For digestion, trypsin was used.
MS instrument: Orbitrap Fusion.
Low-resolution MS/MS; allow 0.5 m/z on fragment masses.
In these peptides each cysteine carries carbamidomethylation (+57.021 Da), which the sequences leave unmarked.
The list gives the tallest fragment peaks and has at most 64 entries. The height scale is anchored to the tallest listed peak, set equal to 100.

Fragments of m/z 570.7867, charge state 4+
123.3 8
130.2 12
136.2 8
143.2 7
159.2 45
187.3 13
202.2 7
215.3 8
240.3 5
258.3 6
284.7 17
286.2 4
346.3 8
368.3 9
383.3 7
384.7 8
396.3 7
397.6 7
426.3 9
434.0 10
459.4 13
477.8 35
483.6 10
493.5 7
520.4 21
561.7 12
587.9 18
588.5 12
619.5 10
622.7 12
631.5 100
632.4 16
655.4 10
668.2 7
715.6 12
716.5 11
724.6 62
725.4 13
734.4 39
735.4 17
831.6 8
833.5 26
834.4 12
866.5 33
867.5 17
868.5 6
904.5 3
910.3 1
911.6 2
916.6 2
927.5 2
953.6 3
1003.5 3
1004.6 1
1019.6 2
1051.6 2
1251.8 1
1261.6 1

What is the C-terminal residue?
Arginine (R)

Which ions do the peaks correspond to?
[(346.3, "y3 +GNR"), (459.4, "y4 +L"), (866.5, "y7 +PFY"), (434.0, "y7^2"), (1003.5, "y8 +H"), (1261.6, "y11 +SGN"), (631.5, "y11^2"), (724.6, "y12^2 +W"), (483.6, "y12^3"), (831.6, "y14^2 +DV"), (258.3, "b2 +KE"), (520.4, "b4 +YV"), (619.5, "b5 +V"), (734.4, "b6 +D"), (833.5, "b7 +V"), (1019.6, "b8 +W"), (715.6, "y12-H2O^2"), (240.3, "b2-H2O"), (587.9, "y10^2 or y15^3"), (136.2, "imm(Y)"), (159.2, "imm(W)"), (735.4, "b6+i"), (834.4, "b7+i"), (867.5, "y7+i"), (1004.6, "y8+i")]

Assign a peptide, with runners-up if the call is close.
* KEYVVDVWSGNHPFYLGNR	99%

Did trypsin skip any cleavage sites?
Yes, 1; the enzyme did not cut after K1.